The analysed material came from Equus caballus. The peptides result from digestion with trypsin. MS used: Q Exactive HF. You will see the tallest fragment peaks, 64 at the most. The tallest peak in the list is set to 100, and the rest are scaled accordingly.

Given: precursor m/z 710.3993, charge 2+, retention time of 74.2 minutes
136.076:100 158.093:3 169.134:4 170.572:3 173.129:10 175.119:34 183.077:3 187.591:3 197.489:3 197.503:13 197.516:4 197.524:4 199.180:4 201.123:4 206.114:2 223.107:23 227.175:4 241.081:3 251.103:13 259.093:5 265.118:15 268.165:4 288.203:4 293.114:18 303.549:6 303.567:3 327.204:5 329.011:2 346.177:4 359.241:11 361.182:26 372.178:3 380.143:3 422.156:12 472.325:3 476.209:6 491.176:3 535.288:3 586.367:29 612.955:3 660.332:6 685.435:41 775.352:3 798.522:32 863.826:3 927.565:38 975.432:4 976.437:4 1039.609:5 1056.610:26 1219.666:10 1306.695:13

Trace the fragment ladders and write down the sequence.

The precursor appears at m/z 710.3993 with charge 2+; its neutral mass is 1418.784 Da.

With water plus a proton (19.018) as the starting point, the y ladder from the C-terminus reads:
y1 175.119: +156.101 = R
y2 288.203: +113.084 = L/I
y3 359.241: +71.038 = A
y4 472.325: +113.084 = L/I
y5 586.367: +114.042 = N
y6 685.435: +99.068 = V
y7 798.522: +113.087 = L/I
y8 927.565: +129.043 = E
y9 1056.610: +129.045 = E
y10 1219.666: +163.056 = Y
y11 1306.695: +87.029 = S
Last y ion to MH+: 113.10 = L/I

The matched peptide is LSYEEIVNLALR, calculated mass 1418.777 Da. The masses do not tell L from I, so that choice is not read from the ladders.

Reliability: 0.99
Peak assignments: 136.076: immonium Y; 158.093: y1-NH3+; 173.129: a2+; 175.119: y1+; 201.123: b2+; 223.107: internal SY-CO; 241.081: internal EE-H2O; 251.103: internal SY; 259.093: internal EE; 265.118: internal YE-CO; 288.203: y2+; 293.114: internal YE; 327.204: internal IVN; 346.177: b3-H2O+; 359.241: y3+; 372.178: internal EEI; 380.143: internal SYE; 422.156: internal YEE; 472.325: y4+; 586.367: y5+; 685.435: y6+; 798.522: y7+; 927.565: y8+; 1056.610: y9+; 1219.666: y10+; 1306.695: y11+